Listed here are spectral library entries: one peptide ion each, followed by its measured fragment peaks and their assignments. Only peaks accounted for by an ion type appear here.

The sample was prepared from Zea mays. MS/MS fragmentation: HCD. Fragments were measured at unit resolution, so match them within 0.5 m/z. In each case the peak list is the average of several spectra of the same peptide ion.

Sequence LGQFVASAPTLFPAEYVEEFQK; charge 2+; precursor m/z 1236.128
1697.95|100 y14
1239.67|99 y10
1698.93|79 y14 iso1
1240.65|64 y10 iso1
299.25|47 b3
1386.74|36 y11
756.54|31 b8-H2O
446.29|30 b4
680.45|29 y5
1387.74|28 y11 iso1
517.37|27 a5
942.52|26 y7
422.28|25 y3
779.51|22 y6
551.41|22 y4
685.51|19 b7-H2O
774.60|19 b8
418.34|17 a4
1071.69|17 y8
545.41|16 b5
404.30|16 y3-H2O
599.41|16 b6-NH3
1768.89|15 y15
616.36|15 b6
429.28|15 b4-NH3
943.65|14 y7 iso1
757.56|13 b8-H2O iso1
Confidence in the match: 0.99